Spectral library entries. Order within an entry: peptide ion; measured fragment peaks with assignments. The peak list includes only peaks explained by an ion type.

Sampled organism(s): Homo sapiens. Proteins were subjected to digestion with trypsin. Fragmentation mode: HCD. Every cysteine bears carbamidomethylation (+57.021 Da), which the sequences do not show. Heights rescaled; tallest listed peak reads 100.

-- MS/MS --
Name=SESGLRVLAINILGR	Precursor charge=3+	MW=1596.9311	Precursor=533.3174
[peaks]
572.352: 100 y5
189.087: 90 a2
217.082: 75 b2
345.223: 62 y3
913.504: 44 b9
458.311: 42 y4
691.438: 33 y13 2+
685.441: 30 y6
232.140: 25 y2
756.467: 14 y7
175.119: 14 y1
228.135: 10 int(IN)
157.133: 7 int(LA-CO)
555.319: 6 y5-NH3
185.129: 6 int(LA)
Confidence: secure

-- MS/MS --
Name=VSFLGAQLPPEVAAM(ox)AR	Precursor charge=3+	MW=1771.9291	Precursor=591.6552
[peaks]
479.246: 100 y9 2+
120.082: 46 immonium F
957.479: 32 y9
860.422: 32 y8
796.436: 29 y8-CH4SO
447.248: 27 y9-CH4SO 2+
634.337: 24 y6
685.368: 23 b7-H2O
430.721: 23 y8 2+
316.167: 20 b3-H2O
464.227: 16 y4
893.486: 11 y9-CH4SO
703.384: 10 b7
257.125: 9 int(GAQ)
175.120: 9 y1
339.204: 9 int(QLP)
535.269: 8 y5
798.461: 8 b8-H2O
334.177: 7 b3
763.374: 7 y7
471.273: 6 y5-CH4SO
187.109: 6 b2
242.152: 6 int(LGA)
Confidence: secure

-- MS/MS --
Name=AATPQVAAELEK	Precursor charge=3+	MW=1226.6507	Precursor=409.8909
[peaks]
589.321: 100 y5
660.358: 93 y6
226.119: 79 b3-H2O
115.087: 49 a2
389.240: 42 y3
759.426: 37 y7
451.230: 35 b5-H2O
469.241: 33 b5
518.283: 32 y4
550.300: 30 b6-H2O
143.082: 29 b2
276.156: 27 y2
258.145: 27 y2-H2O
147.113: 22 y1
272.125: 20 int(AAE)
492.773: 19 y9 2+
201.088: 19 int(AE)
500.273: 18 y4-H2O
325.189: 15 int(PQV)
568.310: 15 b6
244.129: 14 b3
129.103: 13 y1-H2O
309.157: 11 int(TPQ-H2O)
385.209: 11 int(AAEL)
130.087: 10 y1-NH3
199.108: 10 int(TP)
484.262: 10 y9-NH3 2+
870.465: 9 y8-NH3
314.171: 9 int(AEL)
181.097: 9 int(TP-H2O)
171.113: 8 int(VA)
327.166: 8 int(TPQ)
323.172: 8 b4-H2O
173.092: 8 int(AT)
887.485: 6 y8
443.215: 6 int(AELE)
216.135: 5 a3
621.336: 5 b7-H2O
396.225: 4 int(PQVA)
435.239: 4 y8-H2O 2+
426.234: 4 int(TPQV)
467.261: 4 int(PQVAA)
Confidence: secure